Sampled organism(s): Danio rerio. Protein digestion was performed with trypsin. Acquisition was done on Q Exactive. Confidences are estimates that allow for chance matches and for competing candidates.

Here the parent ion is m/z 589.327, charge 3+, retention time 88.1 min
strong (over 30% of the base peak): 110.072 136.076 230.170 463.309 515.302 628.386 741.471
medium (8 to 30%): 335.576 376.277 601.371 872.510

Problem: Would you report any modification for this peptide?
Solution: Yes; a TMT 6/10/11-plex tag on the N-terminus and a TMT 6/10/11-plex tag on K11.

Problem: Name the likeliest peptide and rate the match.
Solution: [TMT6plex]-VADLLMYMHSK[TMT6plex]
Confidence in the match: 99%
Runners-up: none found

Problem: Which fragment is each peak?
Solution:
m/z 110.07: immonium H
m/z 136.08: immonium Y
m/z 230.17: tag ion
m/z 376.28: y1
m/z 463.31: y2
m/z 515.30: b3
m/z 628.39: b4
m/z 741.47: b5
m/z 872.51: b6

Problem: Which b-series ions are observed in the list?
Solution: b3, b4, b5 and b6.

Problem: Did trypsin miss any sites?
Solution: No, none.

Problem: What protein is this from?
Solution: Glyceraldehyde-3-phosphate dehydrogenase 2 (gapdh-2, Q5MJ86), residues 324 to 334.